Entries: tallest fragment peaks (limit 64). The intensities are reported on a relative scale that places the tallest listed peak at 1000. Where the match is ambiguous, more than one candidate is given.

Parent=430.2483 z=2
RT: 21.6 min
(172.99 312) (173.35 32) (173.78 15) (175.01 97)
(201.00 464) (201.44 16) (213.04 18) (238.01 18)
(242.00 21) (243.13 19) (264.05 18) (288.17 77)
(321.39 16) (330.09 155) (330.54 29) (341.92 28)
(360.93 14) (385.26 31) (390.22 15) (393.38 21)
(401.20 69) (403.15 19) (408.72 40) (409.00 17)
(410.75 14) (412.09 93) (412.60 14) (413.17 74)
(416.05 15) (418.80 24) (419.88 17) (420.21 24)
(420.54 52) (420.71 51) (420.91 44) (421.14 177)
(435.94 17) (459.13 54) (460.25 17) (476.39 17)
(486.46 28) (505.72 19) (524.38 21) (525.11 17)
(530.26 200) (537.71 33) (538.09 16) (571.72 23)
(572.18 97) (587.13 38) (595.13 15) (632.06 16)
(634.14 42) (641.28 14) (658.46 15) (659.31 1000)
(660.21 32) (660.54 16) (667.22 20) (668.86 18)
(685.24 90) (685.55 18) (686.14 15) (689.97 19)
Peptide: SIELEIR (prob. 75%)
Observed mass: 858.482 Da
Peak identities:
172.99 a2
175.01 y1
201.00 b2
288.17 y2
330.09 b3
421.14 p-H2O^2
530.26 y4
572.18 b5
659.31 y5
660.21 y5 iso1
685.24 b6

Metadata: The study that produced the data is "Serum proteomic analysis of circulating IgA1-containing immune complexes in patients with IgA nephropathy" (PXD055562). Sampled organism(s): Homo sapiens. Proteins were proteolysed with trypsin. Setup: LTQ Orbitrap Velos, CID. MS2 resolution: low (0.5 m/z tolerance).